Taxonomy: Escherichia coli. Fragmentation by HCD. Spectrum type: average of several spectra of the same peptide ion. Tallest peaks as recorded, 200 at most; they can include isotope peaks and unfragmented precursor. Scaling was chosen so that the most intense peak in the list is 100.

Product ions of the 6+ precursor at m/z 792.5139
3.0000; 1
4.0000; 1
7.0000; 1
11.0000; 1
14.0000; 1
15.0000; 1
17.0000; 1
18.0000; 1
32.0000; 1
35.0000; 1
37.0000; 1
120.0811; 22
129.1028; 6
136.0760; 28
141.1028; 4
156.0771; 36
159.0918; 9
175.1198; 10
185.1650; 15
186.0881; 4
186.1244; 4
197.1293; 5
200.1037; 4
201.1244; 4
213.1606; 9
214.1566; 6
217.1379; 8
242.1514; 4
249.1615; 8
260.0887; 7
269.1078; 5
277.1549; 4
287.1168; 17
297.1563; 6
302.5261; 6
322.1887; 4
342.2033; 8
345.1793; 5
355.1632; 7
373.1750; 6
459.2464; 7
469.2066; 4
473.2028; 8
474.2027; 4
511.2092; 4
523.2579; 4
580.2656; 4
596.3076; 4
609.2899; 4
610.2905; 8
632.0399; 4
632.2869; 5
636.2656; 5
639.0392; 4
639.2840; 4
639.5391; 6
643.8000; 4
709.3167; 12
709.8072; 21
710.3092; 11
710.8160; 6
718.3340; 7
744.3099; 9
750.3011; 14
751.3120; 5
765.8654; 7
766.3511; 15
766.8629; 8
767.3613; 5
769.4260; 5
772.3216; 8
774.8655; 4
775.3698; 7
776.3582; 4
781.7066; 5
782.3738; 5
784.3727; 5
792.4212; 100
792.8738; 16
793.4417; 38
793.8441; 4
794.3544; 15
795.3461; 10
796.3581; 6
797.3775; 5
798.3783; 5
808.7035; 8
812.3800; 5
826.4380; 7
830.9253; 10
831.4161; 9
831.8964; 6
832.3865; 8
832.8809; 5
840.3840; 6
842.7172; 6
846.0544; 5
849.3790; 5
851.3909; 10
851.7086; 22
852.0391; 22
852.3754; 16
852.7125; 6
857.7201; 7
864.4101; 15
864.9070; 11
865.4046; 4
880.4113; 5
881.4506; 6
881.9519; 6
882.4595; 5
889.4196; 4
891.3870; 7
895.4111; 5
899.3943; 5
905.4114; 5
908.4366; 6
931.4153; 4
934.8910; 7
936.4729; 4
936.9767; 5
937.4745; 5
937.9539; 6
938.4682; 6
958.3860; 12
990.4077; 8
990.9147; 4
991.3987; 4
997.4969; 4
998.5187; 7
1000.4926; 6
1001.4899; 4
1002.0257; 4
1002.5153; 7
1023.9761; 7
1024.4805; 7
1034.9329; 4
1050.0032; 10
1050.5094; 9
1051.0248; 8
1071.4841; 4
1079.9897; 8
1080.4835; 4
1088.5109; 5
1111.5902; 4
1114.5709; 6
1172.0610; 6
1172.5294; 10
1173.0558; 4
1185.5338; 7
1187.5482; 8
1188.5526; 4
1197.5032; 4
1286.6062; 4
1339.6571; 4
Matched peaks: 120.0811 -> Imm-F; 136.0760 -> Imm-Y; 156.0771 -> y(1); 159.0918 -> Imm-W; 214.1566 -> a(2); 242.1514 -> b(2); 260.0887 -> internal GSD; 269.1078 -> y(2)-H2O; 287.1168 -> y(2); 373.1750 -> internal GSDL; 473.2028 -> y(3); 474.2027 -> y(3) iso1; 523.2579 -> b(9)-NH3²⁺; 580.2656 -> b(11)-NH3²⁺; 636.2656 -> y(4); 709.3167 -> b(14)-H2O²⁺; 709.8072 -> b(14)-NH3²⁺; 710.3092 -> b(14)-NH3²⁺ iso1; 710.8160 -> b(14)-NH3²⁺ iso2; 718.3340 -> b(14)²⁺; 744.3099 -> internal PHHENE; 750.3011 -> y(5); 751.3120 -> y(5) iso1; 765.8654 -> b(15)-H2O²⁺; 766.3511 -> b(15)-NH3²⁺; 766.8629 -> b(15)-NH3²⁺ iso1; 767.3613 -> b(15)-NH3²⁺ iso2; 774.8655 -> b(15)²⁺; 775.3698 -> b(15)²⁺ iso1; 776.3582 -> b(21)³⁺; 784.3727 -> a(7); 794.3544 -> b(7)-H2O; 795.3461 -> b(7)-NH3; 796.3581 -> b(7)-NH3 iso1; 808.7035 -> y(20)³⁺; 812.3800 -> b(7); 831.4161 -> b(16)-H2O²⁺; 831.8964 -> b(16)-NH3²⁺; 832.3865 -> y(6)-NH3; 840.3840 -> b(16)²⁺; 849.3790 -> y(6); 851.7086 -> y(21)³⁺; 852.0391 -> y(21)³⁺ iso1; 852.3754 -> y(21)³⁺ iso2; 852.7125 -> y(21)³⁺ iso3; 891.3870 -> y(14)²⁺; 905.4114 -> b(17)-NH3²⁺; 908.4366 -> b(8)-NH3; 934.8910 -> y(15)²⁺; 990.4077 -> y(16)-NH3²⁺; 990.9147 -> y(16)-NH3²⁺ iso1; 1197.5032 -> y(9)
Plausible peptides:
1. QLGNHFDIHGGGSDLMFPHHENEIAQSTC[Carbamidomethyl]AHDGQYVNYWMH (prob. 90%)
Mods: carbamidomethylation on C29 | Elemental formula: C207H289N61O64S3 | Calculated mass: 4749.0397 Da | Intensity explained: 41% | Bonds covered: 16 of 40 | From protein: Cysteine--tRNA ligase (cysS, P21888) | Residues: 216-256 | Species: Escherichia coli | Order taken from the database: Q1-L2, G3-D7, I8-D14, F17-H20, N22-Q26, T28-D32, G33-Y35